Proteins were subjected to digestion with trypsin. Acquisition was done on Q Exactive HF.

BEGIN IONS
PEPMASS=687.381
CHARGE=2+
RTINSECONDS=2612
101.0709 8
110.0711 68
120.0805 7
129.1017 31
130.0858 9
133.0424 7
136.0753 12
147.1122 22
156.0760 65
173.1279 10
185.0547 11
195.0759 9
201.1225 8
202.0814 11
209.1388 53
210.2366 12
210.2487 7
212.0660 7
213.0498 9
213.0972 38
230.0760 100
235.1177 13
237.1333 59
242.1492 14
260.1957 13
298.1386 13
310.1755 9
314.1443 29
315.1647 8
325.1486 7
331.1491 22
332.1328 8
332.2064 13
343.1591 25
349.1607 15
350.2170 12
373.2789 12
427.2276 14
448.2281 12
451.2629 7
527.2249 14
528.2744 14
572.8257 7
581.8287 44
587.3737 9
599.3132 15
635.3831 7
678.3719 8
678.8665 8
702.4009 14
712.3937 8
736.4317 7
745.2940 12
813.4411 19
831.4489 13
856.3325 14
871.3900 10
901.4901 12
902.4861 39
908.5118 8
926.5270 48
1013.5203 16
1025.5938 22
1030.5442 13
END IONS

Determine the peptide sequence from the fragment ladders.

The precursor ion at m/z 687.381 carries charge 2+, so its neutral mass is 1372.747 Da.

The y ions, taken from the C-terminus, build up from water plus a proton (19.018):
y1 156.0760: +137.0582 = H
y2 213.0972: +57.0212 = G
y3 314.1443: +101.0471 = T
y4 427.2276: +113.0833 = L/I
y5 528.2744: +101.0468 = T
y6 599.3132: +71.0388 = A
y7 712.3937: +113.0805 = L/I
y8 813.4411: +101.0474 = T
y9 926.5270: +113.0859 = L/I
y10 1025.5938: +99.0668 = V
How far from the last y ion to MH+? 348.16 = a gap that this step does not resolve

b ions: N-terminus first, starting mass one proton (1.007):
b(n) 349.1607: +348.1534 = a gap that this step does not resolve
b(n) 448.2281: +99.0674 = V

Result: <348.1534>VLTLATLTGH, incomplete where a mass is shown. Any L could be I.

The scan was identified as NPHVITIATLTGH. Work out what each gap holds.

348.1534 = NPH (calculated 348.155)
The whole peptide comes to 1372.746 Da, against 1372.747 measured.

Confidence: 99%
Peak identities:
y1 156.08
y2 213.10
y3 314.14
y4 427.23
y5 528.27
y6 599.31
y7 712.39
y8 813.44
y9 926.53
y10 1025.59
y11++ 581.83
b3 349.16
b4 448.23
y9-H2O 908.51
b2-NH3 195.08
b3-H2O 331.15
b3-NH3 332.13
precursor-H2O++ 678.37
precursor-NH3++ 678.87
internal-HV-CO 209.14
internal-PH 235.12
internal-HV 237.13
internal-HVI 350.22
internal-HVIT 451.26
Imm-H 110.07